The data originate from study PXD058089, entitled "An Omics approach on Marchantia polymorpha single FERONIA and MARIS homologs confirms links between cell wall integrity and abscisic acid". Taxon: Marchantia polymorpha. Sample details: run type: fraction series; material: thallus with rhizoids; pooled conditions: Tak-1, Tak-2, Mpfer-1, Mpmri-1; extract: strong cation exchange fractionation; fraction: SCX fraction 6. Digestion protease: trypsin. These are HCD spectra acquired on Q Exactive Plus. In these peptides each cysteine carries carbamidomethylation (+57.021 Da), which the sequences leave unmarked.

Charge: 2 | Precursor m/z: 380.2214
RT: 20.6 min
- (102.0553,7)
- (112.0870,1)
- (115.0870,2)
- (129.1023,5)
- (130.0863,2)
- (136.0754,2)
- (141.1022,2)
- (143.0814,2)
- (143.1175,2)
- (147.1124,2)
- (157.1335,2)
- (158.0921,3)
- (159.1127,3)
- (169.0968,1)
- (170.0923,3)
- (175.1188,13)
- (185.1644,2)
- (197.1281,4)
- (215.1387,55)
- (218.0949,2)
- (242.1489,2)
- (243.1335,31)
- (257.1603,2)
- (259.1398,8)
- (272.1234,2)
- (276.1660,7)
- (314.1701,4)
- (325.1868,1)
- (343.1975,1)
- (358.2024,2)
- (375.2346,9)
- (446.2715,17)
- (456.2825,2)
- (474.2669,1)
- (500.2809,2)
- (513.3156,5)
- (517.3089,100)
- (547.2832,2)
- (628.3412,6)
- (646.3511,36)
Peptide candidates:
1. LEAAVTR, 99%
PTMs: none
Monoisotopic mass: 758.4287 Da
Matched intensity: 86%
Cleavages seen: 6 of 6
Matched peaks: 517.3089 -> y5; 215.1387 -> a2; 646.3511 -> y6; 243.1335 -> b2; 446.2715 -> y4; 175.1188 -> y1; 375.2346 -> y3; 259.1398 -> y2-NH3; 102.0553 -> imm. E; 276.1660 -> y2; 628.3412 -> y6-H2O; 314.1701 -> b3; 158.0921 -> y1-NH3; 143.0814 -> int. AA; 500.2809 -> y5-NH3; 115.0870 -> int. AA-CO; 272.1234 -> int. EAA; 242.1489 -> int. AAV; 343.1975 -> int. AAVT; 112.0870 -> imm. R-NH3